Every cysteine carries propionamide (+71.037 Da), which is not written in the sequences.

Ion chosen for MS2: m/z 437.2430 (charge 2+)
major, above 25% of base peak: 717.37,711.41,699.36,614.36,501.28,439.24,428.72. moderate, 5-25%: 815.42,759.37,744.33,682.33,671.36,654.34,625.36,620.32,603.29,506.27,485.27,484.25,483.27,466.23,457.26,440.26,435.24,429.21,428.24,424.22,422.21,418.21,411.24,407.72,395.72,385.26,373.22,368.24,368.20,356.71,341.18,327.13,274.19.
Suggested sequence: RPNAPYR
Certainty: 0.99
Modified residues: none
Elemental formula: C38H60N14O10
Calculated mass: 872.4617 Da
Mass error: +11.2 ppm
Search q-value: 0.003
Termini: one end was not made by the enzyme
Explained peaks: [(341.18, "b6-H2O++"), (368.20, "b3"), (418.21, "y3-NH3"), (422.21, "b4-NH3"), (428.24, "precursor-H2O++"), (428.72, "precursor-NH3++"), (435.24, "y3"), (439.24, "b4"), (506.27, "y4"), (603.29, "y5-NH3"), (620.32, "y5"), (671.36, "a6"), (682.33, "b6-NH3"), (699.36, "b6"), (717.37, "y6")]

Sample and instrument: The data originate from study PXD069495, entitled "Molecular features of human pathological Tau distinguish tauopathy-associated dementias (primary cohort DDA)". Source organism: Homo sapiens. Experimental condition: material: cerebral cortex; clinical group: chronic traumatic encephalopathy; extract: sarkosyl-insoluble fraction. Enzyme: trypsin. Analysis was carried out on timsTOF Pro.